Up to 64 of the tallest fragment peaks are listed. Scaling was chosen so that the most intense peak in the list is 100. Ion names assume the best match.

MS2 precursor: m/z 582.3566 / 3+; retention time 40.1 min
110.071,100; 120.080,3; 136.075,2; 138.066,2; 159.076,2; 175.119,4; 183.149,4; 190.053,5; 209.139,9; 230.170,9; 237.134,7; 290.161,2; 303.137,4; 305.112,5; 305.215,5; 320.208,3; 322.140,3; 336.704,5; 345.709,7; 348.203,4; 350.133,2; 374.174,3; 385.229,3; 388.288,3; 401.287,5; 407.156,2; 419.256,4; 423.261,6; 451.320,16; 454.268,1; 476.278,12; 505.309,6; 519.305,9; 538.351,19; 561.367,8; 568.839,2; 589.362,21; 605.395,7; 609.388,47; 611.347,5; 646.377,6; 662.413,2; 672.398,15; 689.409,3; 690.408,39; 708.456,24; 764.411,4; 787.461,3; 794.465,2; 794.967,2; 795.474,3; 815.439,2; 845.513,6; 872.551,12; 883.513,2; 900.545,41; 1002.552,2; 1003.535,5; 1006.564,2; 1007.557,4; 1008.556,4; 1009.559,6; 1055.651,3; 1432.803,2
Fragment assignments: 110.071 -> imm H | 159.076 -> AS internal | 209.139 -> HV-CO internal | 237.134 -> HV internal | 305.215 -> whole tag | 348.203 -> PLH internal | 419.256 -> b_1 | 423.261 -> y_5^2 | 451.320 -> y_1 | 476.278 -> b_2 | 519.305 -> b_7^2 | 538.351 -> y_2 | 561.367 -> a_3 | 568.839 -> b_8^2 | 589.362 -> b_3 | 609.388 -> y_3 | 662.413 -> a_4 | 672.398 -> b_4-H2O | 690.408 -> b_4 | 708.456 -> y_4 | 787.461 -> b_5 | 845.513 -> y_5 | 872.551 -> a_6 | 883.513 -> b_6-NH3 | 900.545 -> b_6 | 1055.651 -> y_7
Best hit: [+304.2071]-NGITPLHVASK[+304.2071]
Estimated probability: 0.99
PTMs: a TMTpro tag on the N-terminus and a TMTpro tag on K11 | Elemental formula: C66[13C]14H135N17[15N]4O21 | Calculated monoisotopic mass: 1744.0492 Da | Matched intensity: 75% | Taxon: Homo sapiens

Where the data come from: The analysed material came from Homo sapiens. The digesting enzyme was trypsin. The technique used to fragment the peptides was HCD.